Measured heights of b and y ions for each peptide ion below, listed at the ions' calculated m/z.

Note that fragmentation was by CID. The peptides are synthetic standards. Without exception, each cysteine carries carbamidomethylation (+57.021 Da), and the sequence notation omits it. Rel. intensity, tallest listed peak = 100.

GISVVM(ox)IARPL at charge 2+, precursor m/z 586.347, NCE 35
(569.377, 100) (y5)
(520.800, 91) (b10^2+)
(815.481, 67) (y7)
(501.294, 60) (y9^2+)
(716.401, 51) (b7)
(472.273, 23) (b9^2+)
(557.836, 21) (y10^2+)
(1001.581, 19) (y9)
(457.778, 16) (y8^2+)
(408.244, 14) (y7^2+)
(456.293, 14) (y4)
(914.549, 12) (y8)
(603.317, 11) (b6)
(357.213, 9) (b4)
(1040.592, 7) (b10)
(229.155, 5) (y2)
(258.145, 5) (b3)
(943.539, 4) (b9)

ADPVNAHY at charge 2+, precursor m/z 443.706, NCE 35
(350.674, 100) (y6^2+)
(700.341, 13) (y6)
(187.071, 5) (b2)
(182.081, 4) (y1)
(353.169, 2) (b7^2+)
(504.220, 2) (y4)
(705.331, 2) (b7)
(383.193, 1) (b4)

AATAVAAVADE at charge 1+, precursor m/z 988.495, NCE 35
(655.377, 100) (b8)
(726.414, 69) (b9)
(841.441, 54) (b10)
(556.309, 42) (b7)
(485.272, 13) (b6)
(575.267, 8) (y6)
(674.336, 8) (y7)
(917.457, 7) (y10)
(414.235, 6) (b5)
(846.420, 4) (y9)
(504.230, 3) (y5)
(745.373, 2) (y8)
(315.166, 1) (b4)

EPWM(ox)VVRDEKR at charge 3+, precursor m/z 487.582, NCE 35
(352.196, 100) (y5^2+)
(401.730, 100) (y6^2+)
(451.264, 100) (y7^2+)
(617.822, 100) (y9^2+)

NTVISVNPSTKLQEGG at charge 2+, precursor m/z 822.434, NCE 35
(784.918, 100) (b15^2+)
(916.473, 90) (y9)
(756.407, 80) (b14^2+)
(1030.516, 66) (y10)
(728.394, 37) (b7)
(1216.617, 37) (y12)
(1254.705, 37) (b12)
(1382.764, 32) (b13)
(714.888, 22) (y14^2+)
(691.886, 20) (b13^2+)
(614.351, 17) (b6)
(732.389, 17) (y7)
(315.166, 15) (b3)
(428.250, 15) (b4)
(631.341, 15) (y6)
(1013.526, 15) (b10)
(1329.701, 15) (y13)
(503.246, 12) (y5)
(1141.621, 12) (b11)
(565.296, 10) (y11^2+)
(1129.585, 10) (y11)
(390.162, 7) (y4)
(515.282, 7) (b5)
(665.354, 7) (y13^2+)
(912.479, 7) (b9)
(262.103, 5) (y3)
(410.214, 2) (y8^2+)
(571.314, 2) (b11^2+)
(627.856, 2) (b12^2+)

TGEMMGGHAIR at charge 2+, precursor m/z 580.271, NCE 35
(610.342, 100) (y6)
(741.382, 70) (y7)
(872.339, 44) (b9)
(288.203, 40) (y2)
(436.715, 29) (y8^2+)
(501.236, 27) (y9^2+)
(553.320, 23) (y5)
(550.200, 20) (b5)
(529.747, 18) (y10^2+)
(985.423, 18) (b10)
(419.159, 16) (b4)
(359.240, 14) (y3)
(496.299, 13) (y4)
(401.155, 11) (b8^2+)
(493.215, 11) (b10^2+)
(175.119, 10) (y1)
(371.195, 10) (y7^2+)
(801.302, 9) (b8)
(277.164, 3) (y5^2+)
(1001.466, 3) (y9)
(305.675, 2) (y6^2+)
(664.243, 1) (b7)

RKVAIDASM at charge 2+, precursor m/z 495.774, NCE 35
(237.090, 100) (y2)
(754.457, 65) (b7)
(455.309, 57) (b4)
(683.420, 57) (b6)
(421.248, 48) (b8^2+)
(568.393, 48) (b5)
(377.732, 26) (b7^2+)
(342.214, 22) (b6^2+)
(841.489, 17) (b8)
(228.158, 13) (b4^2+)
(150.058, 9) (y1)
(308.127, 9) (y3)
(384.272, 9) (b3)
(423.154, 4) (y4)

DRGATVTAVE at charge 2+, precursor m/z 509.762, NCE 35
(436.235, 100) (b9^2+)
(772.395, 34) (b8)
(871.463, 33) (b9)
(386.701, 17) (b8^2+)
(247.129, 9) (y2)
(600.310, 9) (b6)
(419.214, 6) (y4)
(501.242, 6) (b5)
(701.358, 5) (b7)
(148.060, 4) (y1)
(318.166, 2) (y3)
(400.194, 2) (b4)
(619.330, 1) (y6)

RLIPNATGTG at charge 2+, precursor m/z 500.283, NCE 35
(462.767, 100) (b9^2+)
(383.277, 76) (b3)
(617.289, 64) (y7)
(480.329, 32) (b4)
(766.457, 19) (b7)
(665.409, 15) (b6)
(823.478, 14) (b8)
(335.156, 7) (y4)
(177.087, 5) (y2)
(234.108, 5) (y3)
(406.193, 5) (y5)
(594.372, 5) (b5)
(412.243, 3) (b8^2+)
(270.192, 2) (b2)
(730.373, 2) (y8)
(520.236, 1) (y6)

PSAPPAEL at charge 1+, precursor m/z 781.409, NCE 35
(526.287, 100) (y5)
(650.314, 32) (b7)
(597.324, 17) (y6)
(521.272, 6) (b6)
(429.234, 4) (y4)

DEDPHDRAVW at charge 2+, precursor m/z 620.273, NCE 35
(518.228, 100) (b9^2+)
(440.725, 76) (y7^2+)
(468.694, 60) (b8^2+)
(1035.449, 23) (b9)
(562.760, 15) (y9^2+)
(880.442, 14) (y7)
(392.198, 12) (y6^2+)
(498.238, 12) (y8^2+)
(936.381, 11) (b8)
(646.331, 9) (y5)
(205.097, 8) (y1)
(531.304, 8) (y4)
(360.104, 6) (b3)
(594.215, 6) (b5)
(304.166, 5) (y2)
(709.242, 5) (b6)
(245.077, 4) (b2)
(433.175, 4) (b7^2+)
(783.390, 4) (y6)
(865.344, 2) (b7)
(995.469, 2) (y8)

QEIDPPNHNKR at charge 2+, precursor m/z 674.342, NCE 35
(862.464, 100) (y7)
(431.736, 85) (y7^2+)
(486.219, 36) (b4)
(545.791, 6) (y9^2+)
(610.313, 4) (y10^2+)
(258.108, 3) (b2)
(668.359, 2) (y5)
(765.411, 2) (y6)
(371.193, 1) (b3)
(554.316, 1) (y4)
(977.491, 1) (y8)
(1173.565, 1) (b10)